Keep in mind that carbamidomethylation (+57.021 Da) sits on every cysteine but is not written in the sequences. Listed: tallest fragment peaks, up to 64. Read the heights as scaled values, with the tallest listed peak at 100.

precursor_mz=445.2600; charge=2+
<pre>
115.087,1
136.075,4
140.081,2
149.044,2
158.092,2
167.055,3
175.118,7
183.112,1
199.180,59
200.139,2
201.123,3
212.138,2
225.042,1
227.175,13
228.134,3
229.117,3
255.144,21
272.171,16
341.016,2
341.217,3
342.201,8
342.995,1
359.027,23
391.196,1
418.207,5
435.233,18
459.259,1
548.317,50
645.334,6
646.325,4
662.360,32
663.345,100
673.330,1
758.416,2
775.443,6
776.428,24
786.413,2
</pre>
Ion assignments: y1+ +R (175.118), y2+ +P (272.171), y3+ +Y (435.233), y4+ +L (548.317), y5+ +N(+0.98) (663.345), y6+ +L (776.428), b2+ +LL (227.175), b3+ +N(+0.98) (342.201), y1-NH3+ (158.092), y2-NH3+ (255.144), y3-NH3+ (418.207), a2+ (199.180), internal-LN(+0.98)-CO (201.123), internal-LN(+0.98) (229.117), imm. Y (136.075)
Best hit: LLN(+0.98)LYPR (confidence 0.99)
Modifications: deamidation on N3; Chemical formula: C42H68N10O11; Precursor mass error: -1.6 ppm; Explained intensity: 77%; Protein: Dihydropyrimidinase-related protein 5 (DPYSL5, Q9BPU6); Protein positions: 384-390; Order taken from the database: none

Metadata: Derived from Homo sapiens. Proteins were cut into peptides with trypsin. For these spectra the fragmentation method was HCD.